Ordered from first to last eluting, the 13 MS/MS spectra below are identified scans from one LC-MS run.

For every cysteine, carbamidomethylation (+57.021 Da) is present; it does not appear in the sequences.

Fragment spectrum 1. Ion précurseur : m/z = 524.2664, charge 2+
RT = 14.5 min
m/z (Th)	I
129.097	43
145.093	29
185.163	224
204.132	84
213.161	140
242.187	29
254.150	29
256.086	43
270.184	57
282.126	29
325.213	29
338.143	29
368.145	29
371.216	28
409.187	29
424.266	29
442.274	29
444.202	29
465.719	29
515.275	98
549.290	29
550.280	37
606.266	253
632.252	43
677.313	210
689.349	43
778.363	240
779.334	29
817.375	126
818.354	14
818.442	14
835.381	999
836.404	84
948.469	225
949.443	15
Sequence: VLGTAGSEEGK (prob. 0.99)
Matched intensity: 82%
Explained peaks: 835.381 -> y(9) | 606.266 -> y(6) | 778.363 -> y(8) | 948.469 -> y(10) | 185.163 -> a(2) | 677.313 -> y(7) | 213.161 -> b(2) | 817.375 -> y(9)-H2O | 515.275 -> parent-H2O^2 | 204.132 -> y(2) | 270.184 -> b(3) | 242.187 -> a(3) | 409.187 -> y(9)-H2O^2 | 424.266 -> b(5)-H2O | 442.274 -> b(5) | 444.202 -> y(4)-H2O | 818.354 -> y(9)-NH3

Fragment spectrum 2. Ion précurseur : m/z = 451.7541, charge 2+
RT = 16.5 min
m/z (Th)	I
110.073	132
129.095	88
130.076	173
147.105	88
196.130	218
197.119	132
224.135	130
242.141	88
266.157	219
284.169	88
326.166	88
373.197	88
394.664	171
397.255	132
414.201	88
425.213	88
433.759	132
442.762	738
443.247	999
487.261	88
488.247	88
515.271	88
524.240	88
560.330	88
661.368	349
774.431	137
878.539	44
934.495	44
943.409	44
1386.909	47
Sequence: QLTYIHK (prob. 0.99)
Matched intensity: 66%
Explained peaks: 443.247 -> parent-NH3^2 | 442.762 -> parent-H2O^2 | 661.368 -> y(5) | 266.157 -> y(2)-H2O | 774.431 -> y(6) | 110.073 -> imm(H) | 397.255 -> y(3) | 224.135 -> b(2)-H2O | 242.141 -> b(2) | 284.169 -> y(2) | 326.166 -> b(3)-NH3 | 488.247 -> b(4)-H2O | 560.330 -> y(4)

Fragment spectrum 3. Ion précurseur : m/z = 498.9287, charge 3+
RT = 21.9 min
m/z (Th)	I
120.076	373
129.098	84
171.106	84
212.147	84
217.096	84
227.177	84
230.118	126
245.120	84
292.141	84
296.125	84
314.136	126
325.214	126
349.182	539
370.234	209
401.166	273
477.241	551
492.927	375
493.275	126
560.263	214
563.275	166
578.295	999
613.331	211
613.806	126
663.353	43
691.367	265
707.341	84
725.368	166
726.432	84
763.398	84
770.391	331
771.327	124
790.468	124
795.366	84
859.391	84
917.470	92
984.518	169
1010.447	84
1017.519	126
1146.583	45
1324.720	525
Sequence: KLQPTDSFTQSSR (prob. 0.90)
Matched intensity: 60%
Explained peaks: 578.295 -> y(5) | 477.241 -> y(4) | 349.182 -> y(3) | 492.927 -> parent-H2O^3 | 770.391 -> b(7) | 401.166 -> internal PTDS | 560.263 -> y(5)-H2O | 370.234 -> b(3) | 563.275 -> y(10)^2 | 725.368 -> y(6) | 230.118 -> y(4)-H2O^2 | 314.136 -> internal PTD | 917.470 -> b(8) | 245.120 -> y(2)-NH3 | 296.125 -> internal PTD-H2O | 707.341 -> y(6)-H2O | 795.366 -> y(7)-NH3 | 1010.447 -> y(9)-H2O | 1146.583 -> b(10)

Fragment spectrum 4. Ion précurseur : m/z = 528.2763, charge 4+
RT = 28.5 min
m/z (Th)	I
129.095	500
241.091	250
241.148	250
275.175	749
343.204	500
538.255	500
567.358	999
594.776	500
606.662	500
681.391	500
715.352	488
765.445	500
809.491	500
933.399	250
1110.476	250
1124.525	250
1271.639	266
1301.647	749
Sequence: VRPITNQIECHPYLNQK (prob. 0.90)
Matched intensity: 53%
Explained peaks: 567.358 -> b(5) | 275.175 -> y(2) | 1301.647 -> y(10) | 594.776 -> y(9)^2 | 681.391 -> b(6) | 809.491 -> b(7) | 715.352 -> y(11)^2

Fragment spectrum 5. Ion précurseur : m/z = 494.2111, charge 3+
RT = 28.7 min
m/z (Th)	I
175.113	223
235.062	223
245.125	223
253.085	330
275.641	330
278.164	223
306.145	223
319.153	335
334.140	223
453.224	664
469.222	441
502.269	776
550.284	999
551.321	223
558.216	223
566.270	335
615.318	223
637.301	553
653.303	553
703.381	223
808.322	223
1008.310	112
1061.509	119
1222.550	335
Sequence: EEM(+15.99)DHSVSPFMR (prob. 0.90)
Matched intensity: 47%
Explained peaks: 550.284 -> y(4) | 453.224 -> y(3) | 637.301 -> y(5) | 319.153 -> y(5)^2 | 1222.550 -> y(10) | 275.641 -> y(4)^2 | 175.113 -> y(1) | 245.125 -> internal PF | 306.145 -> y(2)

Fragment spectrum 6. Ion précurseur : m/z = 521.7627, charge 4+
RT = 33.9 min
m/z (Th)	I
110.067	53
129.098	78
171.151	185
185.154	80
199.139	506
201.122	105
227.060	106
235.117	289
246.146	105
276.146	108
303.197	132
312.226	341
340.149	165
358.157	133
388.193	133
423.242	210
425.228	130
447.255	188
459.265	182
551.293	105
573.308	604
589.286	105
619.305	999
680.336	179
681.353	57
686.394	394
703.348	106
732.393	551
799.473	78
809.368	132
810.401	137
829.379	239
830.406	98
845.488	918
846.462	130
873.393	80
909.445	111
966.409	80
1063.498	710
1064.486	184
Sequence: KFFQEEVIPHHTEWEK (prob. 0.99)
Matched intensity: 36%
Explained peaks: 619.305 -> b(10)-H2O^2 | 1063.498 -> y(8) | 829.379 -> y(6) | 423.242 -> b(3) | 1064.486 -> y(8) isotope | 680.336 -> b(5) | 340.149 -> internal EEV-H2O | 358.157 -> internal EEV | 809.368 -> b(6) | 276.146 -> y(2) | 551.293 -> b(4) | 966.409 -> y(7) | 129.098 -> y(1)-H2O

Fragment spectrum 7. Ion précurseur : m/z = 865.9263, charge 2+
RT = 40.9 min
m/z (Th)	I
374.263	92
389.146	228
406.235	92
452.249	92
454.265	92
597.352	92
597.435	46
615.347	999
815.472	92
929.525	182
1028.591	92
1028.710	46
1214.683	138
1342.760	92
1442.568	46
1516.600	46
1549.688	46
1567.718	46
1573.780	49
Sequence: DICEGQVNSLPGSINK (prob. 0.90)
Matched intensity: 70%
Explained peaks: 615.347 -> y(6) | 389.146 -> b(3) | 929.525 -> y(9) | 597.352 -> y(6)-H2O | 815.472 -> y(8) | 1028.591 -> y(10) | 1342.760 -> y(13) | 1567.718 -> b(15)-NH3

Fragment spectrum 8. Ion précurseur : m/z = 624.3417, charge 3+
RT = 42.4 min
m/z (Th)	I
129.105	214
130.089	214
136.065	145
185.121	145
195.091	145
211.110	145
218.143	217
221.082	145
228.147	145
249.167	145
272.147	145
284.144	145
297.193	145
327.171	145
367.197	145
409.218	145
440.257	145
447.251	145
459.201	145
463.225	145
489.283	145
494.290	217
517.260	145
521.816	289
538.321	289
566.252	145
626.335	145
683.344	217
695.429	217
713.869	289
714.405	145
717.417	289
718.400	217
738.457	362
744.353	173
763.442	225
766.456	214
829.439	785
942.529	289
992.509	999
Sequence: ARKPLEALYGYDYLAK (prob. 0.90)
Matched intensity: 47%
Explained peaks: 992.509 -> y(8) | 829.439 -> y(7) | 738.457 -> a(7) | 521.816 -> b(9)^2 | 218.143 -> y(2) | 494.290 -> y(4) | 695.429 -> b(6) | 129.105 -> y(1)-H2O | 130.089 -> y(1)-NH3 | 766.456 -> b(7) | 228.147 -> b(2) | 440.257 -> b(8)^2 | 463.225 -> internal DYLA

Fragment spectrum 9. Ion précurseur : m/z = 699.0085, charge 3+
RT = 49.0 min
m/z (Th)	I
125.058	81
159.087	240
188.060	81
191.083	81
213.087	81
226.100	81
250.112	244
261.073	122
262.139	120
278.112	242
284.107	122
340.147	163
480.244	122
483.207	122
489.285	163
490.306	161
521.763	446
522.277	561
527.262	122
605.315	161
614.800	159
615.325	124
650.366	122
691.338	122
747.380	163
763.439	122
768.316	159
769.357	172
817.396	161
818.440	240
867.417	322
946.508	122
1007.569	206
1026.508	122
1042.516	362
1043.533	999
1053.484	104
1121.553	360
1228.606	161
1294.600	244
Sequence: CQPPDAVVWPQNVDQVSR (prob. 0.90)
Matched intensity: 28%
Explained peaks: 521.763 -> y(9)^2 | 1042.516 -> y(9) | 867.417 -> b(8) | 489.285 -> y(4) | 817.396 -> y(7) | 1228.606 -> y(10) | 614.800 -> y(10)^2 | 768.316 -> b(7) | 480.244 -> internal PPDAV | 483.207 -> b(4) | 1053.484 -> b(9)

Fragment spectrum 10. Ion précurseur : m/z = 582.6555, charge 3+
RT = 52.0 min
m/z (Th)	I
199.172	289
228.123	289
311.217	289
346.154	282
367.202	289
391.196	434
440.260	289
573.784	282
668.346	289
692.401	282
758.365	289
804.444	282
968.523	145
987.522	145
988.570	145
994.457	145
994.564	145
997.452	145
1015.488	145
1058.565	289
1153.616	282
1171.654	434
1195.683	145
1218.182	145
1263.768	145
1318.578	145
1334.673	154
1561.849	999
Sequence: AILNYIATKYDLYGK (prob. 0.99)
Matched intensity: 47%
Explained peaks: 1561.849 -> y(13) | 391.196 -> internal LNY | 1171.654 -> y(10) | 367.202 -> y(3) | 758.365 -> y(6) | 1058.565 -> y(9) | 1153.616 -> y(10)-H2O | 1334.673 -> y(11) | 987.522 -> y(8) | 988.570 -> b(9)

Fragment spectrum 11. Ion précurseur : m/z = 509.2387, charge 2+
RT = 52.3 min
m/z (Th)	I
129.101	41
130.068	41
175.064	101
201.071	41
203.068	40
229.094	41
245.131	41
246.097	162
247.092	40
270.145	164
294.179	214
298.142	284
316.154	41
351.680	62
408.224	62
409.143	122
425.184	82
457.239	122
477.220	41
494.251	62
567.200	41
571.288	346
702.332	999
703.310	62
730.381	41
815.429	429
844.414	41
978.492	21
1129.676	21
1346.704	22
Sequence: DSIMNYFK (prob. 0.99)
Matched intensity: 76%
Explained peaks: 702.332 -> y(5) | 815.429 -> y(6) | 571.288 -> y(4) | 298.142 -> b(3)-H2O | 294.179 -> y(2) | 246.097 -> internal MN | 457.239 -> y(3) | 425.184 -> internal NYF | 351.680 -> y(5)^2 | 408.224 -> y(6)^2 | 129.101 -> y(1)-H2O | 245.131 -> internal IM | 316.154 -> b(3) | 203.068 -> b(2)

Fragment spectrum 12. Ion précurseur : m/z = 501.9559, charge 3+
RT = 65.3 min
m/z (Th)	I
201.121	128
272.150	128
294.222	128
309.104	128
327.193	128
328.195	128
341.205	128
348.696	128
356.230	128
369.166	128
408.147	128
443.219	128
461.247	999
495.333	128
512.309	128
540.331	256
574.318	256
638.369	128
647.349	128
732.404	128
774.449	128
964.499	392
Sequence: DIVLVAYGVLGTQR (prob. 0.90)
Matched intensity: 60%
Explained peaks: 461.247 -> y(4) | 964.499 -> y(9) | 540.331 -> b(5) | 574.318 -> y(5) | 201.121 -> a(2) | 328.195 -> b(3) | 443.219 -> y(4)-H2O | 638.369 -> y(12)^2 | 774.449 -> b(7)

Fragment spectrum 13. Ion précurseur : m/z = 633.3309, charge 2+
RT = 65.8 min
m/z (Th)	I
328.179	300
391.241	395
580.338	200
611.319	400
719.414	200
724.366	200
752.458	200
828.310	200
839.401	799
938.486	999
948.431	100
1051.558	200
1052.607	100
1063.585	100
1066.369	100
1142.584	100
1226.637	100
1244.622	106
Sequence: DVIVDLLCYR (prob. 0.99)
Matched intensity: 60%
Explained peaks: 938.486 -> y(7) | 839.401 -> y(6) | 611.319 -> y(4) | 328.179 -> b(3) | 724.366 -> y(5) | 1051.558 -> y(8)

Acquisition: Digestion: trypsin.